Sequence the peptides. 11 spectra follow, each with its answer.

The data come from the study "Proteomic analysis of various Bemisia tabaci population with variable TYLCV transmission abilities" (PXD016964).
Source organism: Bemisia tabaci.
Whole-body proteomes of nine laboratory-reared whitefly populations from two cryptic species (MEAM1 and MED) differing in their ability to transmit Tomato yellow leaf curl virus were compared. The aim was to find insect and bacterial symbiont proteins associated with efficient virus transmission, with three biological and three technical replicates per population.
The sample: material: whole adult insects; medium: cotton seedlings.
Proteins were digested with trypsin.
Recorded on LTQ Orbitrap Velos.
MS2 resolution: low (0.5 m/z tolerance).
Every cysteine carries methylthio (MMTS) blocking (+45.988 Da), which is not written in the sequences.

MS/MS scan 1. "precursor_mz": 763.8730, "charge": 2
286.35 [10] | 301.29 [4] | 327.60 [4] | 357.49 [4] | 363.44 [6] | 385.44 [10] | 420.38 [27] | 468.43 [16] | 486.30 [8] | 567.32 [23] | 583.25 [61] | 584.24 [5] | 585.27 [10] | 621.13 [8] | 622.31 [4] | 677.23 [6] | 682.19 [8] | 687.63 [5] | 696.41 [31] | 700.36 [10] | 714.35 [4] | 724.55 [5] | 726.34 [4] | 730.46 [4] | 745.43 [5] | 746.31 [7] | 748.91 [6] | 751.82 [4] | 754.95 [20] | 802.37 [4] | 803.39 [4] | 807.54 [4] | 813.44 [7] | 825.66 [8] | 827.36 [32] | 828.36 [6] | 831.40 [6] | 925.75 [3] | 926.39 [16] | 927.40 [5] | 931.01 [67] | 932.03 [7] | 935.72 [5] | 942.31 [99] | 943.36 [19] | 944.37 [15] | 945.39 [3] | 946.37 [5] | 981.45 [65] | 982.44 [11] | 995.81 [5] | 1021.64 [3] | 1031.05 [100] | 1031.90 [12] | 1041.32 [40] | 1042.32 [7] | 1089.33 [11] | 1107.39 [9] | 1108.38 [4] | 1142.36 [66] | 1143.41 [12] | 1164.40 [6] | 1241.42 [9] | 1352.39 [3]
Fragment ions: 420.38 (y4), 583.25 (y5), 696.41 (y6), 827.36 (y7), 942.31 (y8), 1041.32 (y9), 1142.36 (y10), 1241.42 (y11), 714.35 (y13^2+), 286.35 (b3), 385.44 (b4), 486.30 (b5), 585.27 (b6), 700.36 (b7), 831.40 (b8), 1107.39 (b10), 1164.40 (b11), 468.43 (b5-18), 567.32 (b6-18), 682.19 (b7-18), 813.44 (b8-18), 926.39 (b9-18), 1089.33 (b10-18), 803.39 (a8), 754.95 (precursor-18^2+), 584.24 (y5 13C), 828.36 (y7 13C), 927.40 (b9-18 13C), 943.36 (y8 13C), 1042.32 (y9 13C), 1108.38 (b10 13C), 1143.41 (y10 13C)
Hits:
1) VGEVTVDMIYGGMR	99%
Monoisotopic mass: 1525.7269 Da
Precursor error: +3.0 ppm
Explained intensity: 60%

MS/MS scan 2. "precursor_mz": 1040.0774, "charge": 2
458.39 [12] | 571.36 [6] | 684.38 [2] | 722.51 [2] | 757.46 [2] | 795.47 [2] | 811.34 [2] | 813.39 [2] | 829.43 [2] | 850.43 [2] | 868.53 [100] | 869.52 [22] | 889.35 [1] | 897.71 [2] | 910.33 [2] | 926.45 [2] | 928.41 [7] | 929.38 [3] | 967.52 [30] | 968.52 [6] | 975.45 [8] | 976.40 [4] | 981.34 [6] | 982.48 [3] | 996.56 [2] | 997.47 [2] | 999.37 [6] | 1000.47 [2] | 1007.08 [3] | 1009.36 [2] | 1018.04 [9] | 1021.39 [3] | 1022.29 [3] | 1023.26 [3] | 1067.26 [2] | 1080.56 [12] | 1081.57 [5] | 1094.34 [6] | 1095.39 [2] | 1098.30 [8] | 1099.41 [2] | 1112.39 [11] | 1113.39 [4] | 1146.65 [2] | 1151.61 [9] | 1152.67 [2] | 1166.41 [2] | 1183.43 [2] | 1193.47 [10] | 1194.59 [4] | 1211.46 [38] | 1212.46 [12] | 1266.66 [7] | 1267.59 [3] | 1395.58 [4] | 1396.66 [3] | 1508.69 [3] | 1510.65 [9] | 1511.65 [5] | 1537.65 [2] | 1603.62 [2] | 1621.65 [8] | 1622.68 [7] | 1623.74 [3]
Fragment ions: 458.39 (y4), 571.36 (y5), 868.53 (y8), 967.52 (y9), 1080.56 (y10), 1151.61 (y11), 1266.66 (y12), 1395.58 (y13), 1510.65 (y14), 684.38 (b7), 813.39 (b8), 928.41 (b9), 999.37 (b10), 1112.39 (b11), 1211.46 (b12), 1508.69 (b15), 1621.65 (b16), 795.47 (b8-18), 910.33 (b9-18), 981.34 (b10-18), 1094.34 (b11-18), 1193.47 (b12-18), 1183.43 (a12), 869.52 (y8 13C), 929.38 (b9 13C), 968.52 (y9 13C), 982.48 (b10-18 13C), 1000.47 (b10 13C), 1081.57 (y10 13C), 1095.39 (b11-18 13C), 1113.39 (b11 13C), 1152.67 (y11 13C), 1194.59 (b12-18 13C), 1212.46 (b12 13C), 1267.59 (y12 13C), 1396.66 (y13 13C), 1511.65 (y14 13C), 1622.68 (b16 13C)
Hits:
1) LGLGDIDEDALVPTVIPTLK	99%
Monoisotopic mass: 2078.1511 Da
Precursor error: -5.2 ppm
Explained intensity: 84%

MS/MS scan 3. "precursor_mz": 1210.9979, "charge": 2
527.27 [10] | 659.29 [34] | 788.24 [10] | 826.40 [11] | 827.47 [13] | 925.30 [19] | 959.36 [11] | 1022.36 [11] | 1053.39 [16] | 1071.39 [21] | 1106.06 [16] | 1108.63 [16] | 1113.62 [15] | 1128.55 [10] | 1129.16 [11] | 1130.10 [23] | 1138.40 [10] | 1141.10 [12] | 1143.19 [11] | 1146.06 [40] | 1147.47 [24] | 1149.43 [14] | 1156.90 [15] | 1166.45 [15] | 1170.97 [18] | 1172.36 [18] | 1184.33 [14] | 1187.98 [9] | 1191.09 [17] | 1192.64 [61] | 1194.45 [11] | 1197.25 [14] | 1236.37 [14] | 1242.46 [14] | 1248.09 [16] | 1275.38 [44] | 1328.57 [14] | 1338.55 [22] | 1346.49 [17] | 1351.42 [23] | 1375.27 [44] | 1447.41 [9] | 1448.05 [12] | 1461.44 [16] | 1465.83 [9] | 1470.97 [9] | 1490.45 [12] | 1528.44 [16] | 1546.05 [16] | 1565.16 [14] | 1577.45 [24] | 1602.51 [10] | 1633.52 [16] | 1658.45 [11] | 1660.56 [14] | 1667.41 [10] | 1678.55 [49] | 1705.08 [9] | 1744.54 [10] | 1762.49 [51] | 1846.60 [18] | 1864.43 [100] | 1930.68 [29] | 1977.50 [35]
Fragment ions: 659.29 (y7), 788.24 (y8), 1146.06 (y12), 1375.27 (y14), 1490.45 (y15), 1577.45 (y16), 1678.55 (y17), 1864.43 (y18), 1977.50 (y19), 1147.47 (b10), 1275.38 (b11), 1346.49 (b12), 1461.44 (b13), 1633.52 (b15), 1762.49 (b16), 1930.68 (b18), 1846.60 (y18-18), 826.40 (b7-18), 1328.57 (b12-18), 1744.54 (b16-18), 1129.16 (y12-17 or b10-18)
Hits:
1) DNLTLWTSDTQADGDEPADAGDN	99%
Monoisotopic mass: 2419.9888 Da
Precursor error: -3.1 ppm
Explained intensity: 48%

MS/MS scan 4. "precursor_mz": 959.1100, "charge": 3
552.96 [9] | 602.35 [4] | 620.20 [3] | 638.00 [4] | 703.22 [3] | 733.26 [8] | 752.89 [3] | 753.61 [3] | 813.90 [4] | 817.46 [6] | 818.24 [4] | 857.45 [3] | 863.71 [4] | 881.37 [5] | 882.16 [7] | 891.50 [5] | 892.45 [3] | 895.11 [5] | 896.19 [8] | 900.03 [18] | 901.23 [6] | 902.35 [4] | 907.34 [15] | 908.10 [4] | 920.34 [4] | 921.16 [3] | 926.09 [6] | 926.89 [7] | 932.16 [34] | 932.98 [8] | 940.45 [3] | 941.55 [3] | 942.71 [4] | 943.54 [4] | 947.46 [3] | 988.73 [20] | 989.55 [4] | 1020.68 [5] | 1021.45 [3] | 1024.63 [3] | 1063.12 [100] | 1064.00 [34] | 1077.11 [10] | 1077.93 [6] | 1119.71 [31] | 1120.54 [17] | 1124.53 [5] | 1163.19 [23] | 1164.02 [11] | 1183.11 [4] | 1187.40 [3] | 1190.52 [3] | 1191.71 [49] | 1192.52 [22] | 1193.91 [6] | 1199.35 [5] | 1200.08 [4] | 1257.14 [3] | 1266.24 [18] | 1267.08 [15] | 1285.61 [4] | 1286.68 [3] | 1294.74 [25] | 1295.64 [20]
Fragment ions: 891.50 (y8), 552.96 (y10^2+), 752.89 (y14^2+), 817.46 (y15^2+), 932.16 (y17^2+), 988.73 (y18^2+), 1063.12 (y19^2+), 1119.71 (y20^2+), 1163.19 (y21^2+), 1191.71 (y22^2+), 1266.24 (y23^2+), 1294.74 (y24^2+), 907.34 (y25^3+), 620.20 (b7-18), 733.26 (b8-18), 892.45 (y8 13C)
Hits:
1) VGMGCGSICITQEVMAVGRPQGTAVYR	99%
Monoisotopic mass: 2874.3141 Da
Precursor error: -2.1 ppm
Explained intensity: 52%

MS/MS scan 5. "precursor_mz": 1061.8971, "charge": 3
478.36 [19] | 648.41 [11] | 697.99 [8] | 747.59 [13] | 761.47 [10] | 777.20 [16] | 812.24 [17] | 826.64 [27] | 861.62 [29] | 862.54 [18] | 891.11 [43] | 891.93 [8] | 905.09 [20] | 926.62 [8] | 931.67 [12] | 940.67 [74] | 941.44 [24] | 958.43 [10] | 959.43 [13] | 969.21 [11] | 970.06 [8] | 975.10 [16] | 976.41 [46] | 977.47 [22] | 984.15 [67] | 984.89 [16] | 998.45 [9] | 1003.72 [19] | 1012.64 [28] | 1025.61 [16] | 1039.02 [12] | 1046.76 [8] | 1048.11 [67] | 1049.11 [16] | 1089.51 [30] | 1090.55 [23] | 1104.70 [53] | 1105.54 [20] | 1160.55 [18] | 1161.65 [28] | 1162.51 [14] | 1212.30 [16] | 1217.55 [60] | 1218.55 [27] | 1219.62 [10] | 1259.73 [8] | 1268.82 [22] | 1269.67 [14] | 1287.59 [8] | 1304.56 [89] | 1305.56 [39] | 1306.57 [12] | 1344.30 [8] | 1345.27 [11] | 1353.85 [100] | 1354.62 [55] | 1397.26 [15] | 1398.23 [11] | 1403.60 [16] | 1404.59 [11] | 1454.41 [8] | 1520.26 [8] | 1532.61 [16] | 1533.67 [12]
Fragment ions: 761.47 (y7), 976.41 (y9), 1089.51 (y10), 1160.55 (y11), 1217.55 (y12), 1304.56 (y13), 1403.60 (y14), 1532.61 (y15), 958.43 (b9), 826.64 (b16^2+), 891.11 (b17^2+), 940.67 (b18^2+), 984.15 (b19^2+), 1012.64 (b20^2+), 1048.11 (b21^2+), 1104.70 (b22^2+), 1161.65 (b23^2+), 1212.30 (b24^2+), 1268.82 (b25^2+), 1353.85 (b27^2+), 1397.26 (b28^2+), 959.43 (y9-17), 1287.59 (y13-17), 975.10 (b19-18^2+), 1039.02 (b21-18^2+), 1259.73 (b25-18^2+), 977.47 (y9 13C), 1090.55 (y10 13C), 1218.55 (y12 13C), 1305.56 (y13 13C), 1404.59 (y14 13C), 1533.67 (y15 13C)
Hits:
1) SAPNKFEALAAHDSLVEVSGALNTIAVSLMK	90%
Monoisotopic mass: 3182.6645 Da
Precursor error: +1.5 ppm
Explained intensity: 68%

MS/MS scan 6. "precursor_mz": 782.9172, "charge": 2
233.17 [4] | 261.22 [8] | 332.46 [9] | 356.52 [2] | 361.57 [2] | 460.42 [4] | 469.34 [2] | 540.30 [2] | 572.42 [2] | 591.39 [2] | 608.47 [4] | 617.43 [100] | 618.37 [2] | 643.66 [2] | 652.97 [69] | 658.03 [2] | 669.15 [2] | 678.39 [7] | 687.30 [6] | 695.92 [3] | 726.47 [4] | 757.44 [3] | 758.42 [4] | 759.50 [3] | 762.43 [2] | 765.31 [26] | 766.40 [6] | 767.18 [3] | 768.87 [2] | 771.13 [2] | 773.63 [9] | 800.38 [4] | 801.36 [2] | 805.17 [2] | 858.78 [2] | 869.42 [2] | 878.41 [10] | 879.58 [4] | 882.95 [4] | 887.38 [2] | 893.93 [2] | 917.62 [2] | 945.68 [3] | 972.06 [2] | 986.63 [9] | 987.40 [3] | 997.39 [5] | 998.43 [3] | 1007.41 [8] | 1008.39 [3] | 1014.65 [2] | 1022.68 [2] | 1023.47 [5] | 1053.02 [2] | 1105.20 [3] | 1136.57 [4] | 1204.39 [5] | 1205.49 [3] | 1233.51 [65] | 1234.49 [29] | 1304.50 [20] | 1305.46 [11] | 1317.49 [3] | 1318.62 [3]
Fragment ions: 460.42 (y4), 591.39 (y5), 678.39 (y6), 765.31 (y7), 878.41 (y8), 1007.41 (y9), 1136.57 (y10), 1233.51 (y11), 617.43 (y11^2+), 1304.50 (y12), 652.97 (y12^2+), 726.47 (y13^2+), 261.22 (b2), 332.46 (b3), 687.30 (b6), 800.38 (b7), 887.38 (b8), 1204.39 (b11), 1317.49 (b12), 540.30 (b5-18), 869.42 (b8-18), 233.17 (a2), 773.63 (precursor-18^2+), 766.40 (y7 13C), 801.36 (b7 13C), 879.58 (y8 13C), 1008.39 (y9 13C), 1205.49 (b11 13C), 1234.49 (y11 13C), 1305.46 (y12 13C), 1318.62 (b12 13C)
Hits:
1) IFAPEEISSMVLTK	99%
Monoisotopic mass: 1563.8218 Da
Precursor error: -1.3 ppm
Explained intensity: 82%

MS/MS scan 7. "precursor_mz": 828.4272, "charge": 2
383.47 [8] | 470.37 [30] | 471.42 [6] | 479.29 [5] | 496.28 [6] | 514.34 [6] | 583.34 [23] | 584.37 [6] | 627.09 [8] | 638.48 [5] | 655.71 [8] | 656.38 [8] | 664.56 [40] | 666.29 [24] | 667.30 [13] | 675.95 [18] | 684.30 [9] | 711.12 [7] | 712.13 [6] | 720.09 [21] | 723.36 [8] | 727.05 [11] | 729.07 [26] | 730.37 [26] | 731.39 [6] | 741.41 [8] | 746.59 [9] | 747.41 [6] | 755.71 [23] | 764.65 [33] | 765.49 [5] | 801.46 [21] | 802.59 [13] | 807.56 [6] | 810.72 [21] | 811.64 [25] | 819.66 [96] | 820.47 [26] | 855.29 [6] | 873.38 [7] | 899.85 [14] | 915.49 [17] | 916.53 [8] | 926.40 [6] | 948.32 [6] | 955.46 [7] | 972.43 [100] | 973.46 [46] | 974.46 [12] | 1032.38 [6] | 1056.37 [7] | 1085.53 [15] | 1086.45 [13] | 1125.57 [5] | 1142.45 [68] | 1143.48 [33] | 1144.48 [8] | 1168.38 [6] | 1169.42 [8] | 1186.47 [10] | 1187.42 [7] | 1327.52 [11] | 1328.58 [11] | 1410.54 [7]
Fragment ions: 470.37 (y4), 583.34 (y5), 730.37 (y6), 801.46 (y7), 915.49 (y8), 972.43 (y9), 1085.53 (y10), 1142.45 (y11), 664.56 (y13^2+), 729.07 (y14^2+), 764.65 (y15^2+), 514.34 (b6), 684.30 (b8), 741.41 (b9), 855.29 (b10), 926.40 (b11), 1186.47 (b13), 1410.54 (b15), 955.46 (y9-17), 1125.57 (y11-17), 496.28 (b6-18), 666.29 (b8-18), 723.36 (b9-18), 1056.37 (b12-17), 819.66 (precursor-18^2+), 471.42 (y4 13C), 584.37 (y5 13C), 731.39 (y6 13C), 802.59 (y7 13C), 916.53 (y8 13C), 973.46 (y9 13C), 1143.48 (y11 13C), 1187.42 (b13 13C)
Hits:
1) GAAEGQGLGNAFLSHVK	99%
Monoisotopic mass: 1654.8427 Da
Precursor error: -1.7 ppm
Explained intensity: 68%

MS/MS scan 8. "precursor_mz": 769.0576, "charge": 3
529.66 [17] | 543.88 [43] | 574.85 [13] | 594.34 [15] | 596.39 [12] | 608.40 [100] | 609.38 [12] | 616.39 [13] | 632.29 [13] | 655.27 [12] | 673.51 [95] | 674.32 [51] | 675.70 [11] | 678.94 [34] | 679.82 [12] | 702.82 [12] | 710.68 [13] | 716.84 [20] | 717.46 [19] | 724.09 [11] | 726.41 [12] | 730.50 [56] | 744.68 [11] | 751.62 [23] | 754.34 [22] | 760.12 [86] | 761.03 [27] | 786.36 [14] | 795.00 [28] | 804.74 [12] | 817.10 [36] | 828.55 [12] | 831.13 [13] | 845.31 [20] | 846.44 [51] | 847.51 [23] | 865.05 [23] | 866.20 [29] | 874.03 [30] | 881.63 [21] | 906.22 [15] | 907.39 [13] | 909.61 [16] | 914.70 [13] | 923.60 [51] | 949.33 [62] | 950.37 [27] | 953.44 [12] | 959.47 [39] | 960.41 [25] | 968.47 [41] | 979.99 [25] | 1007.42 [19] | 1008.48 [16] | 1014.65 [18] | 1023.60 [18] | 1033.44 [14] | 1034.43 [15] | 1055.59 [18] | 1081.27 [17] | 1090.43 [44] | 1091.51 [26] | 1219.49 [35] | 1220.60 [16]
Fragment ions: 616.39 (y6), 717.46 (y7), 846.44 (y8), 959.47 (y9), 1090.43 (y10), 1219.49 (y11), 678.94 (y12^2+), 760.12 (y13^2+), 817.10 (y14^2+), 786.36 (b7), 949.33 (b8), 543.88 (b9^2+), 608.40 (b10^2+), 673.51 (b11^2+), 730.50 (b12^2+), 795.00 (b13^2+), 845.31 (b14^2+), 874.03 (b15^2+), 923.60 (b16^2+), 979.99 (b17^2+), 1023.60 (b18^2+), 655.27 (b6-18), 847.51 (y8 13C), 950.37 (b8 13C), 960.41 (y9 13C), 1091.51 (y10 13C), 1220.60 (y11 13C)
Hits:
1) TREGNDLYHEMIETGVISLK	99%
Monoisotopic mass: 2304.1420 Da
Precursor error: +3.9 ppm
Explained intensity: 61%

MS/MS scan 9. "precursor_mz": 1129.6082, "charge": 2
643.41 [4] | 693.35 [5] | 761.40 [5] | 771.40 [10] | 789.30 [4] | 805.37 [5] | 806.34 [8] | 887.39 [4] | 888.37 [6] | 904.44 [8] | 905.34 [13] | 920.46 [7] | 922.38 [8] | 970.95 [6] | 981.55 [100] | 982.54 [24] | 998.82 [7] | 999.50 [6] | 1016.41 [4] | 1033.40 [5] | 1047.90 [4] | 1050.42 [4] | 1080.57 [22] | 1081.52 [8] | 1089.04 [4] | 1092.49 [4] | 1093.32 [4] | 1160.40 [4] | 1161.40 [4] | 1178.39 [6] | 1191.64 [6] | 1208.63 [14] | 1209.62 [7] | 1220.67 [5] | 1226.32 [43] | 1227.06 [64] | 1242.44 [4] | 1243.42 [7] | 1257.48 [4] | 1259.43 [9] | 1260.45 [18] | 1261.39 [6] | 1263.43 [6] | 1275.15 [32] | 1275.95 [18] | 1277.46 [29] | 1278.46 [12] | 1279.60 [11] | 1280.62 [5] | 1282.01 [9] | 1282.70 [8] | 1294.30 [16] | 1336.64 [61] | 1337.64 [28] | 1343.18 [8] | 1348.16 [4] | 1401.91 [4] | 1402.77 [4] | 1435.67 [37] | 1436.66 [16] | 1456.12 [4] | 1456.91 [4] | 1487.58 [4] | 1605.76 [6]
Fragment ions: 643.41 (y7), 771.40 (y9), 981.55 (y11), 1080.57 (y12), 1208.63 (y13), 1336.64 (y15), 1435.67 (y16), 922.38 (b9), 1050.42 (b11), 1178.39 (b12), 1277.46 (b13), 1487.58 (b15), 1191.64 (y13-17), 805.37 (b8-18), 806.34 (b8-17), 904.44 (b9-18), 905.34 (b9-17), 1033.40 (b11-17), 1160.40 (b12-18), 1161.40 (b12-17), 1259.43 (b13-18), 1260.45 (b13-17), 982.54 (y11 13C), 1081.52 (y12 13C), 1209.62 (y13 13C), 1261.39 (b13-17 13C), 1278.46 (b13 13C), 1337.64 (y15 13C), 1436.66 (y16 13C)
Hits:
1) NFYGGNGIVGAQVPLGAGIALAAK	90%
Monoisotopic mass: 2257.2219 Da
Precursor error: -8.9 ppm
Explained intensity: 59%

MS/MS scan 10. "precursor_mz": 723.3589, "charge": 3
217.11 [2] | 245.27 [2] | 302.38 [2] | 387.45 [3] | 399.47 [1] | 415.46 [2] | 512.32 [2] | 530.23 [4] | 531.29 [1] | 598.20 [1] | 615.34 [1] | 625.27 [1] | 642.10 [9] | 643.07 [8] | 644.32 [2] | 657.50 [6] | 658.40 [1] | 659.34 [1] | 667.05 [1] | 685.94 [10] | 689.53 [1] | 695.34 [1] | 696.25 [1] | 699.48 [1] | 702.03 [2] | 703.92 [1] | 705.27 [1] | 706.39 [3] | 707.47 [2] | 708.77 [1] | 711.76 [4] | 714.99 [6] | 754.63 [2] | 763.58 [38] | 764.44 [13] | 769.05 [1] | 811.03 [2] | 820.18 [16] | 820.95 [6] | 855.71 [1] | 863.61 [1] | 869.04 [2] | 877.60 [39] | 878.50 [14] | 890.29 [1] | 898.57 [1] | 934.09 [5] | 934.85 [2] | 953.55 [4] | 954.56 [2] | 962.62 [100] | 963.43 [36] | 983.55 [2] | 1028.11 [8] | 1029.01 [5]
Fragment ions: 657.50 (y12^2+), 714.99 (y13^2+), 763.58 (y14^2+), 820.18 (y15^2+), 877.60 (y16^2+), 934.09 (y17^2+), 962.62 (y18^2+), 642.10 (y18^3+), 1028.11 (y19^2+), 685.94 (y19^3+), 245.27 (b2), 302.38 (b3), 530.23 (b5), 953.55 (y18-18^2+), 512.32 (b5-18), 531.29 (b5 13C)
Hits:
1) IMGLDLPDGGHLTHGFMTQK	99%
Monoisotopic mass: 2167.0554 Da
Precursor error: -0.3 ppm
Explained intensity: 65%

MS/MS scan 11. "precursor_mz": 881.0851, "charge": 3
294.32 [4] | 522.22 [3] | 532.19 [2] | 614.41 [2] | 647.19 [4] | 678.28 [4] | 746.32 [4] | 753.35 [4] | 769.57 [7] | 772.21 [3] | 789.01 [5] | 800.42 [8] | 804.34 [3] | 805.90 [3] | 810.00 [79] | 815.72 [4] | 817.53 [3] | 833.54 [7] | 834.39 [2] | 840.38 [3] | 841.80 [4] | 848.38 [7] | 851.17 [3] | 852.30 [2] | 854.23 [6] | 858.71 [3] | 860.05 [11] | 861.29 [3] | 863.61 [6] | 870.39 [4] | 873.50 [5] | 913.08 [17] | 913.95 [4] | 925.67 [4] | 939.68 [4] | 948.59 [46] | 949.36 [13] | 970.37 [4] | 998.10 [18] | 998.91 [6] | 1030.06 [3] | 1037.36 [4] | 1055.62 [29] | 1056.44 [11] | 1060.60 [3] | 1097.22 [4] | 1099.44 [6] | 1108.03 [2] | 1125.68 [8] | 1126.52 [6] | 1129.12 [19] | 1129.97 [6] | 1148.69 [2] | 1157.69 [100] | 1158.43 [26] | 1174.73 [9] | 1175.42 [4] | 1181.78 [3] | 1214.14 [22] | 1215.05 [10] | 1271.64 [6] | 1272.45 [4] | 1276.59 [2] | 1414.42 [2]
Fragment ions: 294.32 (y2), 522.22 (y4), 800.42 (y6), 970.37 (y8), 1099.44 (y9), 614.41 (y10^2+), 769.57 (y12^2+), 948.59 (y16^2+), 998.10 (y17^2+), 1055.62 (y18^2+), 1129.12 (y19^2+), 1157.69 (y20^2+), 1214.14 (y21^2+), 810.00 (y21^3+), 1271.64 (y22^2+), 532.19 (b5), 647.19 (b6), 746.32 (b7), 817.53 (b8), 1060.60 (b19^2+), 1174.73 (b21^2+), 870.39 (b9-18)
Hits:
1) VDIGM[Oxidation]DVAASEFYKEGLYDLDFK	99%
Monoisotopic mass: 2640.2305 Da
Precursor error: +1.1 ppm
Explained intensity: 62%